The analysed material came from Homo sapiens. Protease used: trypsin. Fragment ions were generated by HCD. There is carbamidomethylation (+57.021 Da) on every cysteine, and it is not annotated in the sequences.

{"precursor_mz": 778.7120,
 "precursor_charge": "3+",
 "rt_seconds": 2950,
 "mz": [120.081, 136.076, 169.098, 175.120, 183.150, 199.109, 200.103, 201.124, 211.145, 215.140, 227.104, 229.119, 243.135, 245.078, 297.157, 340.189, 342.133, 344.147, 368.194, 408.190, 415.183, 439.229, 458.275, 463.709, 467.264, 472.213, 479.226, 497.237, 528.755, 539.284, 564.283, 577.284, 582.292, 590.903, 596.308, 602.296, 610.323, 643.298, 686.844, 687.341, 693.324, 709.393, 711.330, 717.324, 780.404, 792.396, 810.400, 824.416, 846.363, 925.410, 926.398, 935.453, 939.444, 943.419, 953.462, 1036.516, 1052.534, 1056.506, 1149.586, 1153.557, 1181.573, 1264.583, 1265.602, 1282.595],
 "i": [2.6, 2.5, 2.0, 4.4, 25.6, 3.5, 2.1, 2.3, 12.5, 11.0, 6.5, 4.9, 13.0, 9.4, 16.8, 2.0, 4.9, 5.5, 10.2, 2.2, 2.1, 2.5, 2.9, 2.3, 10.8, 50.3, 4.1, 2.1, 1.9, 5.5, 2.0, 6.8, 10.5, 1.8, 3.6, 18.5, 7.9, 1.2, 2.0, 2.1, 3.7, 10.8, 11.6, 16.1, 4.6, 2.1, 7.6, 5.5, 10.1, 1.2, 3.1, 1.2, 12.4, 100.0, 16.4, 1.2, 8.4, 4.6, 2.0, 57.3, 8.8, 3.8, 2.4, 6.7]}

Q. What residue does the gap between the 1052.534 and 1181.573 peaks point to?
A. The gap comes to 129.039. The residue that fits is glutamate (E), residue mass 129.043.

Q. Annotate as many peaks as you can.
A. {"y1": 175.120, "y3": 439.229, "y4": 602.296, "y5": 717.324, "y6": 846.363, "y7": 943.419, "y7++": 472.213, "y8": 1056.506, "y8++": 528.755, "y9": 1153.557, "y9++": 577.284, "y10": 1282.595, "b2": 243.135, "b3": 340.189, "b5": 539.284, "b6": 610.323, "b7": 709.393, "b8": 824.416, "b9": 953.462, "b10": 1052.534, "b11": 1181.573, "y7-H2O": 925.410, "y7-NH3": 926.398, "y10-H2O": 1264.583, "b9-H2O": 935.453, "a2": 215.140, "PA internal": 169.098, "PL-CO internal": 183.150, "EP-CO internal": 199.109, "AQ internal": 200.103, "EV-CO internal": 201.124, "PL internal": 211.145, "EP internal": 227.104, "EV internal": 229.119, "DE internal": 245.078, "PAQ internal": 297.157, "PED internal": 342.133, "VDE internal": 344.147, "PAQA internal": 368.194, "AVDE internal": 415.183, "PAQAV internal": 467.264, "PAQAVD internal": 582.292, "Imm-Y": 136.076}

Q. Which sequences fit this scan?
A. IEPAQAVDEVEPLPEDYYTR (confidence 0.99)

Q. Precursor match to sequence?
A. The theoretical value, m/z 778.7094, yields a relative error of +3.4 ppm.

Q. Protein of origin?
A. Dynactin subunit 4 (DCTN4, Q9UJW0), residues 216 to 235.